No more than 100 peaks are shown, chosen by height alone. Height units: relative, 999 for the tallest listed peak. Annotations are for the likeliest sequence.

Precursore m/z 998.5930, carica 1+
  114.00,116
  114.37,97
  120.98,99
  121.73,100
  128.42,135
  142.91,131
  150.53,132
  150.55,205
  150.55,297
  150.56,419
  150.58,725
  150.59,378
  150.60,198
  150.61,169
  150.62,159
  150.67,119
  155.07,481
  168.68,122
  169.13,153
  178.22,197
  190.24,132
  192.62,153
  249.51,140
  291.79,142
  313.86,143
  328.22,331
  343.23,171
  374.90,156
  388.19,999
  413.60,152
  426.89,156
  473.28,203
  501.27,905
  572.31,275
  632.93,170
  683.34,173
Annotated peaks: 328.22 (y3), 388.19 (b3), 473.28 (a4), 501.27 (b4), 572.31 (b5)
Top hit: [-17.0265]-QYILAVPVL, probability 98%
Molecular formula: C50H79N9O12; Theoretical neutral mass: 997.5848 Da; Error: +0.9 ppm; Backbone bonds with an ion: 4 of 8; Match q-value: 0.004; Measured neutral mass: 997.586 Da

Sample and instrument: The origin of the sample is Homo sapiens. Recorded for this sample: extract: HLA-I bound peptides (immunoprecipitation). The peptides went into the measurement without being digested by a protease. Mass spectrometer: Orbitrap Fusion Lumos. Fragmentation method: HCD.